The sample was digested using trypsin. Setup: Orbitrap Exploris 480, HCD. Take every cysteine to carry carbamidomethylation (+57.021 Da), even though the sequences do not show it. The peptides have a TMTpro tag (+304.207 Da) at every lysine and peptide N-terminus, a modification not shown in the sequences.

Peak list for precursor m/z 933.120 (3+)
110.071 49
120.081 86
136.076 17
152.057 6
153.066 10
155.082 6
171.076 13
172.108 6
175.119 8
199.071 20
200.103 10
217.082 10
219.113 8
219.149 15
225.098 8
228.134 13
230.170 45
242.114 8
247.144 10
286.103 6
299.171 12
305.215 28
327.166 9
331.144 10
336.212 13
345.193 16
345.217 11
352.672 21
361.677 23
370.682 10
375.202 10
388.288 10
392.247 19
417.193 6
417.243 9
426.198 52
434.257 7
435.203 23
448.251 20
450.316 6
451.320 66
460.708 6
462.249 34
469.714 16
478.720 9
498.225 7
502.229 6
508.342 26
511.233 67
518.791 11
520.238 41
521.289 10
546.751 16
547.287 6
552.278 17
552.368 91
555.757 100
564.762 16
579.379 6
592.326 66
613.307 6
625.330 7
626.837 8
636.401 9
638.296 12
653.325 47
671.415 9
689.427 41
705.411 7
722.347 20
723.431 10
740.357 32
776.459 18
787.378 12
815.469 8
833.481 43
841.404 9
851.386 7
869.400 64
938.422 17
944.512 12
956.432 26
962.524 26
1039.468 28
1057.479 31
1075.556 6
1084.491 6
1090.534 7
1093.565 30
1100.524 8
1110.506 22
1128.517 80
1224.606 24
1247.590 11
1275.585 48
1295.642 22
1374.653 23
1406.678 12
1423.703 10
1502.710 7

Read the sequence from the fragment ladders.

A neutral mass of 2796.338 Da follows from the precursor at m/z 933.120 with charge 3+.

Reading from the C-terminal end, the y series starts at water plus a proton (19.018):
y1 451.320: +432.302 = K(+304.21)
y2 552.368: +101.048 = T
y3 689.427: +137.059 = H
y4 776.459: +87.032 = S
y5 833.481: +57.022 = G
y6 962.524: +129.043 = E
y7 1093.565: +131.041 = M
y8 1224.606: +131.041 = M
y9 1295.642: +71.036 = A
y10 1423.703: +128.061 = Q
Final y -> MH+: 1373.64 = a gap, left open

Here is the b series, read from the N-terminus and starting from a proton (1.007):
b1 392.247: +391.240 = S with the terminal +304.21
b2 552.278: +160.031 = C(+57.02)
b3 653.325: +101.047 = T
b4 740.357: +87.032 = S
b5 869.400: +129.043 = E
b6 956.432: +87.032 = S
b7 1057.479: +101.047 = T
b8 1128.517: +71.038 = A
b9 1275.585: +147.068 = F
b10 1374.653: +99.068 = V
b11 1502.710: +128.057 = Q

The assignment is SCTSESTAFVQAMMEGSHTK, and calculation gives its mass as 2796.338 Da.

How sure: 0.99
Explained peaks:
| m/z | ion |
|---|---|
| 451.320 | y1 |
| 552.368 | y2 |
| 689.427 | y3 |
| 345.217 | y3²⁺ |
| 776.459 | y4 |
| 833.481 | y5 |
| 417.243 | y5²⁺ |
| 962.524 | y6 |
| 1093.565 | y7 |
| 547.287 | y7²⁺ |
| 1224.606 | y8 |
| 1295.642 | y9 |
| 1423.703 | y10 |
| 392.247 | b1 |
| 552.278 | b2 |
| 653.325 | b3 |
| 740.357 | b4 |
| 869.400 | b5 |
| 956.432 | b6 |
| 1057.479 | b7 |
| 1128.517 | b8 |
| 1275.585 | b9 |
| 1374.653 | b10 |
| 1502.710 | b11 |
| 671.415 | y3-H2O |
| 336.212 | y3-H2O²⁺ |
| 815.469 | y5-H2O |
| 944.512 | y6-H2O |
| 1075.556 | y7-H2O |
| 1406.678 | y10-NH3 |
| 722.347 | b4-H2O |
| 851.386 | b5-H2O |
| 938.422 | b6-H2O |
| 1039.468 | b7-H2O |
| 1110.506 | b8-H2O |
| 625.330 | a3 |
| 841.404 | a5 |
| 1100.524 | a8 |
| 1247.590 | a9 |
| 172.108 | int. QA-CO |
| 199.071 | int. SE-H2O |
| 200.103 | int. QA |
| 217.082 | int. SE |
| 219.113 | int. AF |
| 219.149 | int. FV-CO |
| 225.098 | int. SH |
| 228.134 | int. VQ |
| 247.144 | int. FV |
| 299.171 | int. VQA |
| 331.144 | int. QAM |
| 375.202 | int. FVQ |
| 110.071 | Imm-H |
| 120.081 | Imm-F |
| 305.215 | cleaved tag |